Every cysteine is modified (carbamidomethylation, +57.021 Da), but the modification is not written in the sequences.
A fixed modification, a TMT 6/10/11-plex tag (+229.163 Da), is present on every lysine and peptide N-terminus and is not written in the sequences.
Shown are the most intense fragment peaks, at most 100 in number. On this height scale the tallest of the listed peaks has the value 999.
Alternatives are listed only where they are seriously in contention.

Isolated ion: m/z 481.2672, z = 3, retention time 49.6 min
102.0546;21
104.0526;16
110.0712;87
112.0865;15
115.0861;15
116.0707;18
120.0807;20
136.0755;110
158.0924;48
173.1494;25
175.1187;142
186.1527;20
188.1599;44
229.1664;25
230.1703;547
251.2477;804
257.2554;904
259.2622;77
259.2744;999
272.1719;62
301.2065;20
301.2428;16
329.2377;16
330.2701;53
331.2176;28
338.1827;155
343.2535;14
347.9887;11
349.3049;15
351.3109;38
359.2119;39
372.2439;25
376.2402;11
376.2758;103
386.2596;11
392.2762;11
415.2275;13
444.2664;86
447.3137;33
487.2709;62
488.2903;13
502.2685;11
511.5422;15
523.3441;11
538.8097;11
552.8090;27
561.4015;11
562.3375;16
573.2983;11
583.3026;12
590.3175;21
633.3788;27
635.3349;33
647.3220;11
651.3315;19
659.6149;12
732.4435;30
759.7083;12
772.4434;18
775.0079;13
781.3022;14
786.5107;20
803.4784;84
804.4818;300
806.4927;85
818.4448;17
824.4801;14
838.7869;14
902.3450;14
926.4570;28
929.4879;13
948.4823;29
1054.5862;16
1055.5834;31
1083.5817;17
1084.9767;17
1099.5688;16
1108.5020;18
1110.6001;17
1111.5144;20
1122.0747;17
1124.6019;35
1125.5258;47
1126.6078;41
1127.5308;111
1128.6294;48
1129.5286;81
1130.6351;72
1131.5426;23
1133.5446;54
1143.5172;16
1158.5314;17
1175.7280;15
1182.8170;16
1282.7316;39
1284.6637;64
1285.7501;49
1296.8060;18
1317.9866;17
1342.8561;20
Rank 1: EQMKEYR
Certainty: fairly confident
Alternatives: none
PTMs: only the fixed ones; Chemical formula: C57[13C]8H106N14[15N]2O18S; Monoisotopic mass: 1440.7801 Da; Mass error: -0.2 ppm; Cleavages seen: 6 of 6; Protein: 14-3-3 protein epsilon (MGAL_10B038779, A0A8B6GKK5); Position in protein: 234-240; Observed mass: 1440.780 Da; Order taken from the database: none
Assignments:
Imm-E 102.0546
Imm-M 104.0526
Imm-R-NH3 112.0865
Imm-Y 136.0755
y1-NH3 158.0924
y1 175.1187
cleaved tag 230.1703
a1 331.2176
y2 338.1827
b1 359.2119
b2 487.2709
b4²⁺ 488.2903
b5²⁺ 552.8090
a3 590.3175
y4 824.4801
y6 1083.5817

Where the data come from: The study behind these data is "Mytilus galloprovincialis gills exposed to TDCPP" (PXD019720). Taxon: Mytilus galloprovincialis. Protease for the digest: trypsin. The spectra were recorded on LTQ Orbitrap Elite.